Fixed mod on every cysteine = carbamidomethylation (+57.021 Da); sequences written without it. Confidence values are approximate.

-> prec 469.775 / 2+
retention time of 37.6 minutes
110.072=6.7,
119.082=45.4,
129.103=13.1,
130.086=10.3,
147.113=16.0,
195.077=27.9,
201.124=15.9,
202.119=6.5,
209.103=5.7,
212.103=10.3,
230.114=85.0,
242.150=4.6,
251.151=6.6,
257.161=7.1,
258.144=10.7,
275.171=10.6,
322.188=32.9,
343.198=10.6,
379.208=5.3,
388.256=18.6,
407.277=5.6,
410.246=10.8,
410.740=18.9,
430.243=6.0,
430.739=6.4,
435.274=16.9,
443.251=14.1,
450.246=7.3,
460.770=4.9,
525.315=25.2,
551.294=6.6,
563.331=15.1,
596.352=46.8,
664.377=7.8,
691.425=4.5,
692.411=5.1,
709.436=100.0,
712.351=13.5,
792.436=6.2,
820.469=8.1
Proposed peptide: TQLAHLQK
Estimated confidence: secure
PTMs: none | Elemental formula: C41H71N13O12 | Share of listed intensity explained: 76% | Measured neutral mass: 937.535 Da | Residues the ladder does not order: T1-Q2
Peak annotations: 147.11: y1; 275.17: y2; 388.26: y3; 525.32: y4; 596.35: y5; 709.44: y6; 230.11: b2; 343.20: b3; 551.29: b5; 664.38: b6; 792.44: b7; 129.10: y1-H2O; 130.09: y1-NH3; 257.16: y2-H2O; 258.14: y2-NH3; 692.41: y6-NH3; 820.47: y7-NH3; 410.74: y7-NH3++; 212.10: b2-H2O; 202.12: a2; 460.77: precursor-H2O++; 209.10: int. AH; 242.15: int. QL; 251.15: int. HL; 322.19: int. LAH; 379.21: int. HLQ; 435.27: int. LAHL; 450.25: int. QLAH; 110.07: imm. H

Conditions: Sample: Homo sapiens. Note that fragmentation was by HCD.